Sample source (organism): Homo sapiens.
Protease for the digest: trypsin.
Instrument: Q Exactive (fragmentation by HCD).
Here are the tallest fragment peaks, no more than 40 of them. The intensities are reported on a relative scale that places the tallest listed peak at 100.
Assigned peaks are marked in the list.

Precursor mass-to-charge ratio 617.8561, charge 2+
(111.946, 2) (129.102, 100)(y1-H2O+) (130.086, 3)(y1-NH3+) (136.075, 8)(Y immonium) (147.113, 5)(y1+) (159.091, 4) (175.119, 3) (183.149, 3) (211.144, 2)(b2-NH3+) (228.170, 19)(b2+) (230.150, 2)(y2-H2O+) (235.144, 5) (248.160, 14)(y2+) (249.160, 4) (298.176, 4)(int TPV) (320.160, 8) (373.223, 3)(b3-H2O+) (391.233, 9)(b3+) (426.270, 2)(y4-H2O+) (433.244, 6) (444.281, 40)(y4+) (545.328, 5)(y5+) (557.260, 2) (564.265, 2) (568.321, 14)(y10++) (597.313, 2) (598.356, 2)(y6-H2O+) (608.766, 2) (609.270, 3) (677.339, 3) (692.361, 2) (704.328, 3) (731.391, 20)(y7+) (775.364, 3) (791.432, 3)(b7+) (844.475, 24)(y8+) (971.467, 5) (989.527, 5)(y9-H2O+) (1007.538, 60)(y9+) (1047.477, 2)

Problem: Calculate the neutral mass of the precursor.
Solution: First m/z − 1.00728, then × 2: 1233.698 Da.

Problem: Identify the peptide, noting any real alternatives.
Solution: VKYLDATPVTK [99%]